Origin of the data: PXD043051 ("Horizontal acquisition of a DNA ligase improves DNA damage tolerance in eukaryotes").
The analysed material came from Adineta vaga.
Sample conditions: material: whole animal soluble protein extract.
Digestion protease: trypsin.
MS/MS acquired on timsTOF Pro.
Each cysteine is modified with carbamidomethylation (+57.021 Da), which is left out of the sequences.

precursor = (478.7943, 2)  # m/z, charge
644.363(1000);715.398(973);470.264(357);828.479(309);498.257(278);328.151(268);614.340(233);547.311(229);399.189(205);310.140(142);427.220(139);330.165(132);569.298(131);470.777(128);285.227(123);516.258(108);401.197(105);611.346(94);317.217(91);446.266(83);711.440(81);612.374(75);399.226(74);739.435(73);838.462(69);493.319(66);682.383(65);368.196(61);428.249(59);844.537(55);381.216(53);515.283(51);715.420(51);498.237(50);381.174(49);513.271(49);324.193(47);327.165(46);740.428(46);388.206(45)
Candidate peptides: {"KIAPTEVAK": "confident, 99%"}
Modifications: none; Monoisotopic mass: 955.5702 Da; Precursor error: +4.0 ppm; Backbone bonds with an ion: 7 of 8; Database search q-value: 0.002; Measured neutral mass: 955.574 Da; Order not fixed by the main ion series: A8-K9
Peak assignments:
644.363(1000) [y6];715.398(973) [y7];470.264(357) [?];828.479(309) [y8];498.257(278) [internal-PTEVA];328.151(268) [internal-PTE];614.340(233) [?];547.311(229) [y5];399.189(205) [internal-APTE];310.140(142) [internal-PTE-H2O];427.220(139) [internal-PTEV];330.165(132) [internal-TEV];569.298(131) [?];470.777(128) [?];285.227(123) [a3];516.258(108) [?];401.197(105) [?];611.346(94) [?];317.217(91) [y3];446.266(83) [y4];711.440(81) [a7];612.374(75) [?];399.226(74) [?];739.435(73) [b7];838.462(69) [?];493.319(66) [b5-H2O];682.383(65) [?];368.196(61) [?];428.249(59) [y4-H2O];844.537(55) [?];381.216(53) [?];515.283(51) [?];715.420(51) [?];498.237(50) [?];381.174(49) [?];513.271(49) [?];324.193(47) [?];327.165(46) [?];740.428(46) [?];388.206(45) [?]